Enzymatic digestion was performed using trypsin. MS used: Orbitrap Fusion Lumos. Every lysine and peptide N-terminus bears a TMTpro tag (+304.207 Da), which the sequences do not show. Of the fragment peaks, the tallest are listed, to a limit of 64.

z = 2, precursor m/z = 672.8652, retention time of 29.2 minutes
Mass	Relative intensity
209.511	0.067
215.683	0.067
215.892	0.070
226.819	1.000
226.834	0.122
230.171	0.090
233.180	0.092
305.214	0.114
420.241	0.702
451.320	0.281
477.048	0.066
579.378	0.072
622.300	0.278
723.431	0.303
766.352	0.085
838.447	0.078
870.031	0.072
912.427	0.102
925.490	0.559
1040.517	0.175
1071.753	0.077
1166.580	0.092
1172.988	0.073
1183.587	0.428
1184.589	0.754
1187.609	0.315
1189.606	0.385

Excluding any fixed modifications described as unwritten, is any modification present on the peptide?
Reportable modification: yes; deamidation on N1.

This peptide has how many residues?
It has 8 residues.

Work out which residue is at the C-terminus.
Lysine [K].

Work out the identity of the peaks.
305.21: whole tag | 420.24: b1 | 451.32: y1 | 579.38: y3 | 622.30: b3 | 723.43: y5 | 766.35: b5 | 925.49: y7

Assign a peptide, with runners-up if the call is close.
* N[Deamidated]SDGSGAK (prob. 99%)

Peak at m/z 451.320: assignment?
The identity of the m/z 451.320 peak is y1: the last residue (K), charge 1+.

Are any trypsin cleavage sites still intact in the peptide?
None.